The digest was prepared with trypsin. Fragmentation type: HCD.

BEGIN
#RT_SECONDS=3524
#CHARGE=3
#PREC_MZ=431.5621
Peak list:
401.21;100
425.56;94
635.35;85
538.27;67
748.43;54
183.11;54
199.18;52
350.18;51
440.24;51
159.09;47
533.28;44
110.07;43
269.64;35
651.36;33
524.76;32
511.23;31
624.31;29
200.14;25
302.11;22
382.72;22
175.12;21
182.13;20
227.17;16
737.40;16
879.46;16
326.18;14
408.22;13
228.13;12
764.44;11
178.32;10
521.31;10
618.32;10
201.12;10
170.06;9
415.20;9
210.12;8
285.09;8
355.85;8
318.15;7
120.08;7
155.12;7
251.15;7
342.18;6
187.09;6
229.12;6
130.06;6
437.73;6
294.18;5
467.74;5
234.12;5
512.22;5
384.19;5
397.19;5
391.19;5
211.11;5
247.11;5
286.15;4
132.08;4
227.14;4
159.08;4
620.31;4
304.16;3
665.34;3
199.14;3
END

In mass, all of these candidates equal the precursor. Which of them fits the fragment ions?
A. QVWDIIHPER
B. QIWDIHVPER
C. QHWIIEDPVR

Option A. Matches (b and y ions) = 13 for A, 3 for B and 1 for C.

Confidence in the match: very high
Peaks accounted for: 110.07 Imm-H, 159.09 Imm-W, 175.12 y1, 200.14 a2, 201.12 DI-CO internal, 210.12 b2-H2O, 211.11 b2-NH3, 228.13 b2, 229.12 DI internal, 251.15 IH internal, 269.64 y4²⁺, 286.15 y2-H2O, 302.11 WD internal, 304.16 y2, 326.18 y5²⁺, 355.85 y8³⁺, 382.72 y6²⁺, 384.19 y3-NH3, 397.19 b3-NH3, 401.21 y3, 415.20 WDI internal, 425.56 precursor-H2O³⁺, 437.73 b7-H2O²⁺, 440.24 y7²⁺, 511.23 b4-H2O, 512.22 b4-NH3, 524.76 y8-NH3²⁺, 533.28 y8²⁺, 538.27 y4, 624.31 b5-H2O, 651.36 y5, 737.40 b6-H2O, 764.44 y6, 879.46 y7
Probable co-eluting peptide: ILNINFK [z=2] - 227.17 b2, 294.18 y2, 408.22 y3, 521.31 y4, 635.35 y5, 748.43 y6